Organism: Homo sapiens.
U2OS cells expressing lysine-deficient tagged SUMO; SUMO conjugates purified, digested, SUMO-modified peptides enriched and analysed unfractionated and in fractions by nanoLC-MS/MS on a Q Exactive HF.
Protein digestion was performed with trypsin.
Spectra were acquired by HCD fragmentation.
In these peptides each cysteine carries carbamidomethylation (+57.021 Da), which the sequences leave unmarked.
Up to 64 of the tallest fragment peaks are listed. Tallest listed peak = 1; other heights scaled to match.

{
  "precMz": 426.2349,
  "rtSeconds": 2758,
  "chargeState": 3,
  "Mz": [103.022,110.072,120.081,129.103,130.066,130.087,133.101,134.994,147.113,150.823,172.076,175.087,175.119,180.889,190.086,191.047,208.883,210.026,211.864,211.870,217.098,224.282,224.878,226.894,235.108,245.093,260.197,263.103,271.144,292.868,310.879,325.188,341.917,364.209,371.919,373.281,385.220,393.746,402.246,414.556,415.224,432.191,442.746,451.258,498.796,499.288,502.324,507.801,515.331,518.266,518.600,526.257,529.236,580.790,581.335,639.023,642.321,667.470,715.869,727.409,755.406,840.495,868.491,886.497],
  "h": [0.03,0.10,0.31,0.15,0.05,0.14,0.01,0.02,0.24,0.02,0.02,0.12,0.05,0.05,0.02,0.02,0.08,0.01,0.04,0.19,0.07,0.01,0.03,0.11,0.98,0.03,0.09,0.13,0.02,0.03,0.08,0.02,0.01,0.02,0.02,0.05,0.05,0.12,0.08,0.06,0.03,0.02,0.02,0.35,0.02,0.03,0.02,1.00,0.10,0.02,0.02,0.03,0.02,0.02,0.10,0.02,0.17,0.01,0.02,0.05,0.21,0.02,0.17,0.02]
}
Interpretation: DFLDRQELLK
Assignment confidence: 99%
PTMs: none; Calculated mass: 1275.6823 Da; Backbone bonds with an ion: 8 of 9; Stretches of unproven order: R5-Q6
What each peak is:
147.113	y1
260.197	y2
373.281	y3
502.324	y4
393.746	y6 2+
451.258	y7 2+
507.801	y8 2+
581.335	y9 2+
263.103	b2
129.103	y1-H2O
130.087	y1-NH3
442.746	y7-NH3 2+
498.796	y8-H2O 2+
499.288	y8-NH3 2+
245.093	b2-H2O
235.108	a2
385.220	internal LDR
529.236	internal DRQE
120.081	immonium F